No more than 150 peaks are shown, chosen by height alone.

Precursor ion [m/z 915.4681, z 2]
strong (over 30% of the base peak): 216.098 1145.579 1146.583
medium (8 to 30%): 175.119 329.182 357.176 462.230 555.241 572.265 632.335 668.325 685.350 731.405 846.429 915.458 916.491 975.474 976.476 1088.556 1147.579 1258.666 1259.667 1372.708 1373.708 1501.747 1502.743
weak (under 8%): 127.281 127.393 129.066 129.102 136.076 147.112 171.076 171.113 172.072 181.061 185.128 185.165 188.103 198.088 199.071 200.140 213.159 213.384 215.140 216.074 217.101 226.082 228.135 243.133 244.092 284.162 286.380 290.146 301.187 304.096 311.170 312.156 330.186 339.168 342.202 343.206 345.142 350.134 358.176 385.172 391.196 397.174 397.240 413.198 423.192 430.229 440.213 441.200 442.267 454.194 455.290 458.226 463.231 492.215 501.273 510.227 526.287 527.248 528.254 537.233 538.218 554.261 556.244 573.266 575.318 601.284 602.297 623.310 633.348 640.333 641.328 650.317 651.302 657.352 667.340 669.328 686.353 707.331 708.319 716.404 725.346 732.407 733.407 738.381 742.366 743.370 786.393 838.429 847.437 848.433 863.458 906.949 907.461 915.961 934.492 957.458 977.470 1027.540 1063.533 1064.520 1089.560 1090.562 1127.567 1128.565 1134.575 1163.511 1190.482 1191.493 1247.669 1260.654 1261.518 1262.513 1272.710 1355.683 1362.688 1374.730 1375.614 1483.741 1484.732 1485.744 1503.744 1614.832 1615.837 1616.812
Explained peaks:
* 175.12 = y1
* 290.15 = y2
* 391.20 = y3
* 462.23 = y4
* 575.32 = y5
* 632.34 = y6
* 731.41 = y7
* 846.43 = y8
* 975.47 = y9
* 1088.56 = y10
* 1145.58 = y11
* 1258.67 = y12
* 1372.71 = y13
* 1501.75 = y14
* 1614.83 = y15
* 216.10 = b2
* 329.18 = b3
* 458.23 = b4
* 572.27 = b5
* 685.35 = b6
* 742.37 = b7
* 957.46 = y9-H2O
* 1127.57 = y11-H2O
* 1355.68 = y13-NH3
* 1483.74 = y14-H2O
* 1484.73 = y14-NH3
* 198.09 = b2-H2O
* 199.07 = b2-NH3
* 311.17 = b3-H2O
* 312.16 = b3-NH3
* 440.21 = b4-H2O
* 441.20 = b4-NH3
* 554.26 = b5-H2O
* 555.24 = b5-NH3
* 667.34 = b6-H2O
* 668.33 = b6-NH3
* 725.35 = b7-NH3
* 838.43 = b8-NH3
* 188.10 = a2
* 301.19 = a3
* 430.23 = a4
* 657.35 = a6
* 906.95 = precursor-NH3++
* 171.11 = int(IG)
* 185.13 = int(IA)
* 200.14 = int(NI-CO)
* 215.14 = int(IE-CO)
* 226.08 = int(EN-H2O)
* 228.14 = int(NI)
* 243.13 = int(IE)
* 244.09 = int(EN)
* 339.17 = int(NIE-H2O)
* 357.18 = int(NIE)
* 217.10 = b2 isotope
* 330.19 = b3 isotope
* 358.18 = int(NIE) isotope
* 463.23 = y4 isotope
* 556.24 = b5-NH3 isotope
* 573.27 = b5 isotope
* 669.33 = b6-NH3 isotope
* 686.35 = b6 isotope
* 732.41 = y7 isotope
* 733.41 = y7 2nd isotope
* 847.44 = y8 isotope
* 848.43 = y8 2nd isotope
* 976.48 = y9 isotope
* 1089.56 = y10 isotope
* 1090.56 = y10 2nd isotope
* 1128.57 = y11-H2O isotope
* 1146.58 = y11 isotope
* 1147.58 = y11 2nd isotope
* 1259.67 = y12 isotope
* 1373.71 = y13 isotope
* 1485.74 = y14-NH3 isotope
* 1502.74 = y14 isotope
* 1503.74 = y14 2nd isotope
* 1615.84 = y15 isotope
Assignment: TNIENIGLEDVGIATDR - secure
Molecular formula: C76H128N22O30
Calculated mass: 1828.9167 Da
Share of listed intensity explained: 79%
Stretches of unproven order: T1-N2

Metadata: This sample is of Maribacter sp. MAR_2009_72 origin. The sample: strain: MAR_2009_72 (DSM 29384); material: cells; medium: HaHa_100V with 0.3 g/L casamino acids; treatment: galactose; dose: 2 g/L; time: harvest at OD600 0.25. Digestion: trypsin. Instrument: Q Exactive HF (fragmentation by HCD).